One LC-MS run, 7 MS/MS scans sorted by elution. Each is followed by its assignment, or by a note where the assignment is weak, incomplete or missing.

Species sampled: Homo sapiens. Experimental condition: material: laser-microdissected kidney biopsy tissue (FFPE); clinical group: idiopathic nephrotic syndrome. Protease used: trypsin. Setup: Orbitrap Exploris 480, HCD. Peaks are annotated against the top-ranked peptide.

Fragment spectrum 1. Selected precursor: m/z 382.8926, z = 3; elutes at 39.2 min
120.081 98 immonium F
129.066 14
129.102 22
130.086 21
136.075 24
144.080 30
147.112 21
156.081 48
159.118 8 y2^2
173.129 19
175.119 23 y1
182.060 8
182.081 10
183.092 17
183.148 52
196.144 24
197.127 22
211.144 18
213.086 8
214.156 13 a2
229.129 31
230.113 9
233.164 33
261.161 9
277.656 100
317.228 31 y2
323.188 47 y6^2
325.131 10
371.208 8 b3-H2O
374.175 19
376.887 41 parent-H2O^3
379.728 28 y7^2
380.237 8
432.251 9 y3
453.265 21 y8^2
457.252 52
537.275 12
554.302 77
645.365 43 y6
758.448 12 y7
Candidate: QIFLGGVDK[+14.0157]R [fairly high, 90%]
Modified residues: methylation on K9
Mass error: +0.2 ppm
Bond coverage: 6 of 9
Stretches of unproven order: Q1-I2, G5-V7

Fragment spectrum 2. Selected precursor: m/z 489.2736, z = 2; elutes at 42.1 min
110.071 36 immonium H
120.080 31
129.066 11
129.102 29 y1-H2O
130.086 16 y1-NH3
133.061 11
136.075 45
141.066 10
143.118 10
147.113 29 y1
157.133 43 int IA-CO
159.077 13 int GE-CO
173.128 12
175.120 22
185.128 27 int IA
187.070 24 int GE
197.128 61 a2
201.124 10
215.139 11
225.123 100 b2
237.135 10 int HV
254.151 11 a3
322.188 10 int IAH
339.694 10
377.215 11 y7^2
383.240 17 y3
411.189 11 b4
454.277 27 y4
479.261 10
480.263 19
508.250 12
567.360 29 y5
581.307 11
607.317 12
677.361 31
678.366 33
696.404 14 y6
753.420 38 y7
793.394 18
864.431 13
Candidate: LQ[-17.0265]GEIAHVK [medium, 75%]; alternatively another sequence or form [very low, 25%]

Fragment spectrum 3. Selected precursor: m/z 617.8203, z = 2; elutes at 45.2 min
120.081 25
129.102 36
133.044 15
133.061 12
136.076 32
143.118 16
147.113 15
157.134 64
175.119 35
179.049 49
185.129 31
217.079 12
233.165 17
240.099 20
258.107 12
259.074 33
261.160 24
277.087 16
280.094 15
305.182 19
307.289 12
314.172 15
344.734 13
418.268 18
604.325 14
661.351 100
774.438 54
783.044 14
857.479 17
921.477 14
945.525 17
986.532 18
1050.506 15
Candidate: none found

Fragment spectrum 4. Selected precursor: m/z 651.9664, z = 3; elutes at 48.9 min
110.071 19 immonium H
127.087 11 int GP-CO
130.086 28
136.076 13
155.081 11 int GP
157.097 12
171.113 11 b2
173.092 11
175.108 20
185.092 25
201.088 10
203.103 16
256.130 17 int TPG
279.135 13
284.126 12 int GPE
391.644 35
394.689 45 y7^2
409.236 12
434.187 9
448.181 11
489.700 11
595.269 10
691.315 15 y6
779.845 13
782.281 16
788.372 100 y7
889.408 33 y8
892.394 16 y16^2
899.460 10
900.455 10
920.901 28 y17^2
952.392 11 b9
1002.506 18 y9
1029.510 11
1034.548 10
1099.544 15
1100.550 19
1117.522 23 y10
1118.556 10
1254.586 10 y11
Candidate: IGPEGDMHDITPGEC[+57.0215]AVR [fairly high, 90%]
Modified residues: carbamidomethylation on C15
Mass error: +2.7 ppm
Bond coverage: 8 of 17
Termini: one end was not made by the enzyme
Stretches of unproven order: P3-M7, G13-R18

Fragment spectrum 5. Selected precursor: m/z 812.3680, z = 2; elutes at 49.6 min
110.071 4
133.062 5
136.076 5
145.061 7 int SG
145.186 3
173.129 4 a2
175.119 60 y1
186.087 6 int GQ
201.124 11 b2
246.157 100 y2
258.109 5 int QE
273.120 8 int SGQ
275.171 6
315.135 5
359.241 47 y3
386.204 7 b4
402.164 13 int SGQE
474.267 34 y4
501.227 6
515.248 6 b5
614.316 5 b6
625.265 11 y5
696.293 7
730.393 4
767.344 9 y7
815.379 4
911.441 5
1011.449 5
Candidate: ISGQEVNEAAC[+47.9847]DIAR [fairly high, 90%]
Modified residues: trioxidation on C11
Mass error: +0.5 ppm
Bond coverage: 10 of 14
Stretches of unproven order: I1-S2, G3-Q4, N7-E8

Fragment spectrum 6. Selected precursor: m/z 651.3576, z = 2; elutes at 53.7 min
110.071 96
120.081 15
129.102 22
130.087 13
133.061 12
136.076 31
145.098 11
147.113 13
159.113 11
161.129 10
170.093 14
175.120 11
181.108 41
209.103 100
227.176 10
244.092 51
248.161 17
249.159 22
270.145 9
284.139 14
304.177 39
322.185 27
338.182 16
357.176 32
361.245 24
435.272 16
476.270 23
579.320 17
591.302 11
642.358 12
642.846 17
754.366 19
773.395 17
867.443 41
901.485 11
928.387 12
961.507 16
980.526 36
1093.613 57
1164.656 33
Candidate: unidentified

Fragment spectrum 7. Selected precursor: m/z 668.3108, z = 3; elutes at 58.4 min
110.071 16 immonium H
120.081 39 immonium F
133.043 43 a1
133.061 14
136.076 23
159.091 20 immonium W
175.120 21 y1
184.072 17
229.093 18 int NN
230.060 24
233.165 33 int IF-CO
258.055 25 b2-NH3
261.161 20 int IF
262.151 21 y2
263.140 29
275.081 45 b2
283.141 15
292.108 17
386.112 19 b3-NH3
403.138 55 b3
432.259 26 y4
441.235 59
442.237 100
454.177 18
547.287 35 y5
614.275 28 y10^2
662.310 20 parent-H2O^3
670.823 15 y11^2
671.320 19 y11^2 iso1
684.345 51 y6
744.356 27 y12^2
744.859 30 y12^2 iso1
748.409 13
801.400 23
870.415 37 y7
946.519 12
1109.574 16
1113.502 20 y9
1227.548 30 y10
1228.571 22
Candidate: C[+57.0215]NQIFINNEWHDAVSR [high, 99%]
Modified residues: carbamidomethylation on C1
Mass error: -0.5 ppm
Bond coverage: 12 of 15
Termini: one end was not made by the enzyme
Stretches of unproven order: C1-N2, N8-E9, A13-V14